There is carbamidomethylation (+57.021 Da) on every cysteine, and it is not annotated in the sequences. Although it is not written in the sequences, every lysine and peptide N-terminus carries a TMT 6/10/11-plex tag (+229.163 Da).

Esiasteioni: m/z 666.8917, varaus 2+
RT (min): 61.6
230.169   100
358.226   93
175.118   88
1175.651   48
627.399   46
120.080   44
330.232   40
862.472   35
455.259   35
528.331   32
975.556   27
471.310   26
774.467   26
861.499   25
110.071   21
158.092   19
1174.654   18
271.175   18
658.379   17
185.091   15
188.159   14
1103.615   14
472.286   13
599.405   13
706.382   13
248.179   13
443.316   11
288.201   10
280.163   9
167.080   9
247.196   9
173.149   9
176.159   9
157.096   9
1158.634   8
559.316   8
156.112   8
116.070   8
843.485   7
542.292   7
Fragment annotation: 230.169 [intact tag] | 358.226 [b1] | 175.118 [y1] | 627.399 [b4] | 120.080 [F immonium] | 330.232 [a1] | 862.472 [y8] | 455.259 [y4-NH3] | 528.331 [b3] | 975.556 [y9] | 471.310 [b2] | 774.467 [b5] | 861.499 [b6] | 158.092 [y1-NH3] | 271.175 [y2-NH3] | 658.379 [parent-NH3^2] | 185.091 [internal SP] | 472.286 [y4] | 599.405 [a4] | 706.382 [y6] | 443.316 [a2] | 288.201 [y2] | 280.163 [y5^2] | 167.080 [internal SP-H2O] | 157.096 [internal GV] | 559.316 [y5] | 843.485 [b6-H2O] | 542.292 [y5-NH3]
Top candidate: QIGVFSPSLR [0.99]
Elemental formula: C58[13C]4H102N15[15N]O16
Calculated monoisotopic mass: 1331.7764 Da
Error: -5.7 ppm
Intensity explained: 82%
Organism: Mus musculus
Precursor neutral mass: 1331.769 Da

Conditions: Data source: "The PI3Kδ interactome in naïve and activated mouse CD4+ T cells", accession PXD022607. This one is from Mus musculus. Sample details: material: CD4+ T cell blasts; extract: streptavidin affinity purification; mixed: p110δ-AviTag vs control pull-down, unstimulated vs TCR-stimulated. The digest was prepared with trypsin. Spectra were recorded on Q Exactive Plus using HCD fragmentation.